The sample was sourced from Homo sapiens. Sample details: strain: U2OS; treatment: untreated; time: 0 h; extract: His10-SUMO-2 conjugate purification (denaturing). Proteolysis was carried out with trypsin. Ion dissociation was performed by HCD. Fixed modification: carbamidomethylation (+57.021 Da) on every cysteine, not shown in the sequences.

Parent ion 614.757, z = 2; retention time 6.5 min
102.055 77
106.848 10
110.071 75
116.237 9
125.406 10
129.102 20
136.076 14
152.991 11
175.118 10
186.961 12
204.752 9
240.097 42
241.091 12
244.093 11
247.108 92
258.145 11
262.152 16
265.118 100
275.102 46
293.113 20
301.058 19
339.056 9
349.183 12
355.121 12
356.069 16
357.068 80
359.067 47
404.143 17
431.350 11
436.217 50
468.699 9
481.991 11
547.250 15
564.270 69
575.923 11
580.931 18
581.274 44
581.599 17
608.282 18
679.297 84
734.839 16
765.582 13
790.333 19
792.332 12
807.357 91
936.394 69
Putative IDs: {"EYEQDQSSSR": "99%"}
Backbone bonds with an ion: 8 of 9; Source protein: Zinc finger CCCH domain-containing protein 13 (ZC3H13, Q5T200); Taxon: Homo sapiens; Precursor neutral mass: 1227.499 Da
What each peak is:
175.118,y1
262.152,y2
349.183,y3
436.217,y4
564.270,y5
679.297,y6
807.357,y7
936.394,y8
468.699,y8(2+)
293.113,b2
547.250,y5-NH3
790.333,y7-NH3
275.102,b2-H2O
404.143,b3-H2O
102.055,a1
265.118,a2
244.093,int QD
136.076,imm Y